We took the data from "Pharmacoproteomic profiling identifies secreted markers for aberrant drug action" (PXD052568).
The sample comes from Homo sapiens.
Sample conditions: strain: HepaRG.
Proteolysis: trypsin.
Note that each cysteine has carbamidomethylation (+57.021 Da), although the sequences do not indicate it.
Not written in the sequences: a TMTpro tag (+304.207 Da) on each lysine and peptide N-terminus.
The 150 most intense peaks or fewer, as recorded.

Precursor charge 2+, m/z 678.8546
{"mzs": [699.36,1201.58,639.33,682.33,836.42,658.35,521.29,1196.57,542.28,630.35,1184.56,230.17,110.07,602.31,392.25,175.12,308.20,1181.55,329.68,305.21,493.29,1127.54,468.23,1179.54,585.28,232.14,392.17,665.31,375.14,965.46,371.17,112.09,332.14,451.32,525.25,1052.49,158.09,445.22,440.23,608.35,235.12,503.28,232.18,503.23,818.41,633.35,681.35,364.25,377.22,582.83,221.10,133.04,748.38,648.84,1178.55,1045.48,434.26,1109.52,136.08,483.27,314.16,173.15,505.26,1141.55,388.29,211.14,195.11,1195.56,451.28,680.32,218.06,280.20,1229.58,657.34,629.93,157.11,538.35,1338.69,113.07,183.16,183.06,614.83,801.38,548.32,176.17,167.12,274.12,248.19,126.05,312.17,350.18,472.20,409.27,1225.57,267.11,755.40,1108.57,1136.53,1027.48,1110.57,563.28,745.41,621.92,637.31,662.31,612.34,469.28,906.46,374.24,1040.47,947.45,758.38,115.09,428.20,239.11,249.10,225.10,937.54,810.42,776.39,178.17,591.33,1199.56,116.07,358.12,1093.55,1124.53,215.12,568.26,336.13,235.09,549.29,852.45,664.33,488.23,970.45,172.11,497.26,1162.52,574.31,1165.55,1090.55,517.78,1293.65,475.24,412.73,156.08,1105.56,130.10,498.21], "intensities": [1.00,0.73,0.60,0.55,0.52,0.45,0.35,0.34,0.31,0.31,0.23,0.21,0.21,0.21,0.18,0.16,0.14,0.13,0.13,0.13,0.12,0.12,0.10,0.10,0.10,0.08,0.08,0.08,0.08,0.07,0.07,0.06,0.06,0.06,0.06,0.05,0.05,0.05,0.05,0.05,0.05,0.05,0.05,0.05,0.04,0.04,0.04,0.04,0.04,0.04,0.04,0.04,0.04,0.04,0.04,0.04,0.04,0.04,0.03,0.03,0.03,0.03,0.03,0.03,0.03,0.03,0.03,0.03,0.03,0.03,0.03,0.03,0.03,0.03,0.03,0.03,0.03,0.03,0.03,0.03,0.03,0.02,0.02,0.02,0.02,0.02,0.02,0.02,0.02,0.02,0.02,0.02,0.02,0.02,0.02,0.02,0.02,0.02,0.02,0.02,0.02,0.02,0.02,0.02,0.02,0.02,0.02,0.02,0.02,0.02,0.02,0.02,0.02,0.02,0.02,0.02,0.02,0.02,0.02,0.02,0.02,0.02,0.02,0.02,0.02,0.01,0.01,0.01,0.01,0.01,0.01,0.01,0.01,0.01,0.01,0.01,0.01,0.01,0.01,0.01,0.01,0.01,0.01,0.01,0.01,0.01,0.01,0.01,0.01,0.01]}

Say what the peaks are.
175.12: y1
232.14: y2
392.17: y3
505.26: y4
602.31: y5
699.36: y6
350.18: y6++
836.42: y7
965.46: y8
392.25: b1
521.29: b2
658.35: b3
755.40: b4
852.45: b5
483.27: b6++
563.28: b7++
158.09: y1-NH3
215.12: y2-NH3
375.14: y3-NH3
488.23: y4-NH3
585.28: y5-NH3
682.33: y6-NH3
947.45: y8-H2O
503.28: b2-H2O
364.25: a1
493.29: a2
630.35: a3
195.11: internal PP
211.14: internal PL
218.06: internal CG
235.12: internal HP
239.11: internal EH-CO
249.10: internal EH-H2O
267.11: internal EH
274.12: internal LC
308.20: internal PPL
371.17: internal PLC
428.20: internal PLCG
468.23: internal PPLC
525.25: internal PPLCG
110.07: H immonium
112.09: R-NH3 immonium
133.04: C(cam) immonium
305.21: whole tag

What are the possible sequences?
SEHPPLCGR (confident)

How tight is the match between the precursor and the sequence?
Taking 678.8543 as the calculated m/z, the error equals +0.4 ppm.

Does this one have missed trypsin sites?
Missed sites: 0.

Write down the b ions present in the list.
b1, b2, b3, b4, b5, b6 and b7.

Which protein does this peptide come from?
Splicing factor 3B subunit 3 (SF3B3, Q15393), residues 1150 to 1158.